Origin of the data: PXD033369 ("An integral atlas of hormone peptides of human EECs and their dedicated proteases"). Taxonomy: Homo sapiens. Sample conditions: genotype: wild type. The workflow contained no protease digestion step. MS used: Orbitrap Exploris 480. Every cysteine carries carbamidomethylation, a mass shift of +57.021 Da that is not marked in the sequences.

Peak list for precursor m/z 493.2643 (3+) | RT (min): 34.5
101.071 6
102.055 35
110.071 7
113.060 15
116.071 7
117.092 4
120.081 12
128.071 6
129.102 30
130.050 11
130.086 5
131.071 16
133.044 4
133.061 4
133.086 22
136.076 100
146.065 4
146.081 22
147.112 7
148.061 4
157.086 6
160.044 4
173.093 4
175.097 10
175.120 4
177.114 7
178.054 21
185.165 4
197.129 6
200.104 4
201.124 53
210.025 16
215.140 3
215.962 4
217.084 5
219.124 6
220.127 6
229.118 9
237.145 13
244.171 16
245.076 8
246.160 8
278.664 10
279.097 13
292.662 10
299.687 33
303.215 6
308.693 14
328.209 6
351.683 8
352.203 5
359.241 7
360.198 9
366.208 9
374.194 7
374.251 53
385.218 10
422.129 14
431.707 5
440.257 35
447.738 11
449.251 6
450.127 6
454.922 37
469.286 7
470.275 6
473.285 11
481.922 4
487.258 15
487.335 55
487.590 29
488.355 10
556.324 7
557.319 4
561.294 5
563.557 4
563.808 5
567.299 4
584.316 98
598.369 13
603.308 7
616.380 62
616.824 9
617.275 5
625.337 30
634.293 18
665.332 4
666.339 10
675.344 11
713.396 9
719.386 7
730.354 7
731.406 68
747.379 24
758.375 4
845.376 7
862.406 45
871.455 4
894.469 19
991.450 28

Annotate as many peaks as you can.
y1 at 147.11, y2 at 303.22, y3 at 374.25, y4 at 487.34, y4(2+) at 244.17, y5 at 616.38, y5(2+) at 308.69, y6 at 731.41, y6(2+) at 366.21, y7 at 894.47, y7(2+) at 447.74, y10(2+) at 625.34, y11(3+) at 454.92, b2 at 229.12, b3 at 385.22, b5 at 584.32, b5(2+) at 292.66, b6 at 747.38, b6(2+) at 374.19, b7 at 862.41, b7(2+) at 431.71, b8 at 991.45, b11(2+) at 666.34, y1-H2O at 129.10, y1-NH3 at 130.09, y5-H2O at 598.37, y5-H2O(2+) at 299.69, y6-H2O at 713.40, y10-NH3(2+) at 616.82, b6-NH3 at 730.35, b7-NH3 at 845.38, a2 at 201.12, a5 at 556.32, a6 at 719.39, p-H2O(3+) at 487.26, p-NH3(3+) at 487.59, int AQ at 200.10, int DE-CO at 217.08, int DE at 245.08, int YD at 279.10, int IRAQ at 469.29, int ELAR at 470.28, immonium Q at 101.07, immonium E at 102.06, immonium Y at 136.08

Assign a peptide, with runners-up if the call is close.
DIRAQYDELARK
Match confidence: 99%